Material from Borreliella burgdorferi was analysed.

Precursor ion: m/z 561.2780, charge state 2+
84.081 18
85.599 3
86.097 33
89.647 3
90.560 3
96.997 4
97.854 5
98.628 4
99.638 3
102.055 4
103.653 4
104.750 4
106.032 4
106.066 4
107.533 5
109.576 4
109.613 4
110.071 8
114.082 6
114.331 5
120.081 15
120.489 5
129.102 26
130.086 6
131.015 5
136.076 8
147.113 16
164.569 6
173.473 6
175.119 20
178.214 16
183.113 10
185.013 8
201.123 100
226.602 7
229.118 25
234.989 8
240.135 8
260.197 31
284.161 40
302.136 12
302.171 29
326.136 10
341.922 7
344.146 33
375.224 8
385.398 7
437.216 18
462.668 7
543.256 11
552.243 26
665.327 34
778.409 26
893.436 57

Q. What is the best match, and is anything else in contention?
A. N[Deamidated]LDLIDN[Deamidated]FR
Match confidence: 99%

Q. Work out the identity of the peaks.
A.
y1: 175.12
y3: 437.22
y4: 552.24
y5: 665.33
y6: 778.41
y7: 893.44
b2: 229.12
b3: 344.15
b3-H2O: 326.14
a2: 201.12
Imm-L/I: 86.10
Imm-F: 120.08